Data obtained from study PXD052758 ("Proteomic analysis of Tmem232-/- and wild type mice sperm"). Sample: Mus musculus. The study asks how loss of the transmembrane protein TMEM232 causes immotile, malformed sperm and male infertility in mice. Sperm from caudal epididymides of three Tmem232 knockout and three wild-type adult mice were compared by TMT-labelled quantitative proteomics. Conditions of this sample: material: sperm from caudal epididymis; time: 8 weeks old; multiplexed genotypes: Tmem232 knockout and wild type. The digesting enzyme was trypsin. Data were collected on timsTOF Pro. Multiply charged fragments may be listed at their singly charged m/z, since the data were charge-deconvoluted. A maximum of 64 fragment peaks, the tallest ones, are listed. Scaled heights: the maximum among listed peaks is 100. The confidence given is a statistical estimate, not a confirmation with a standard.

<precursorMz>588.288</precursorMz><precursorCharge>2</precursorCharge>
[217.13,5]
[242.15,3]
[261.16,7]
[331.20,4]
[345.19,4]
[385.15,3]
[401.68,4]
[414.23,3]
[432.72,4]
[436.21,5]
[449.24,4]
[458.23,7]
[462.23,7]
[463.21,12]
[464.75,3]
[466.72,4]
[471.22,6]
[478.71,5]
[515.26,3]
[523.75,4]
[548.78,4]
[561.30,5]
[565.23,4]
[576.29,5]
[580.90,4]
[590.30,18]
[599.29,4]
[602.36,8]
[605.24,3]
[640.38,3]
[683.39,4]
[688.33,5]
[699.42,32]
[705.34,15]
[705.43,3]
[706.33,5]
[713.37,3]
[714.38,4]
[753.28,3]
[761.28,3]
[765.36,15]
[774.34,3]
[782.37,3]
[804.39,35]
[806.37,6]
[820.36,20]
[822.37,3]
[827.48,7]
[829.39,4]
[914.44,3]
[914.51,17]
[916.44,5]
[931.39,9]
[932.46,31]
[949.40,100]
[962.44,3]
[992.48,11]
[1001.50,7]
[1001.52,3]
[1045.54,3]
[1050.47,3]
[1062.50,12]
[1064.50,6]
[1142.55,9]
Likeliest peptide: LIEDEIGAC[+57.0215]R, 0.99
Modifications: carbamidomethylation on C9
Calculated monoisotopic mass: 1174.5652 Da
Intensity explained: 28%
Cleavages seen: 4 of 9
Source protein: Beta-defensin 42 (Defb48, Q3UW22)
Location: 45-54
Species: Mus musculus
Measured neutral mass: 1174.561 Da
Ion assignments: y7-H2O^2 = 401.68, y4 = 463.21, y5 = 576.29, b6 = 713.37, y7 = 820.36, y8-H2O = 931.39, y8 = 949.40